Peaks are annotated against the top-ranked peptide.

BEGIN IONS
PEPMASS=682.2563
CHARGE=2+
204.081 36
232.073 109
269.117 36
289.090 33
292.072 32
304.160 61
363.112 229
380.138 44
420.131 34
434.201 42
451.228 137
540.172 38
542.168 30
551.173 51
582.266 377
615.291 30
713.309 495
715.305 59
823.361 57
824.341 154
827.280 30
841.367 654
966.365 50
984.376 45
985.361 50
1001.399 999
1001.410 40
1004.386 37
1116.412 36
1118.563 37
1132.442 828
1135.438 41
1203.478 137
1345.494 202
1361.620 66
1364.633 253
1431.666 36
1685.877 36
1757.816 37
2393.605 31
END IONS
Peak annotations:
304.160  y2
451.228  y3
582.266  y4
713.309  y5
841.367  y6
1001.399  y7
1132.442  y8
1203.478  y9
232.073  b2
363.112  b3
434.201  y3-NH3
823.361  y6-H2O
824.341  y6-NH3
984.376  y7-NH3
204.081  a2
551.173  internal-MC[+57.0215]QM
Peptide call: C[+57.0215]AMC[+57.0215]QMMFER (almost certain, 99%)
Modifications: carbamidomethylation on C1 and carbamidomethylation on C4
Precursor mass error: -2.3 ppm
Backbone bonds with an ion: 8 of 9
From protein: Serine peptidase inhibitor, Kazal type 5 (Spink5, Q148R4)
Position in protein: 803-812
Protein's organism: Mus musculus
Observed mass: 1362.498 Da

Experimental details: Sample: Mus musculus. Recorded for this sample: material: sperm from caudal epididymis; time: 8 weeks old; multiplexed genotypes: Tmem232 knockout and wild type. Digest: trypsin. Note that the instrument was timsTOF Pro. These are deconvoluted peaks, so an ion of higher charge, the precursor included, can appear at its 1+ m/z.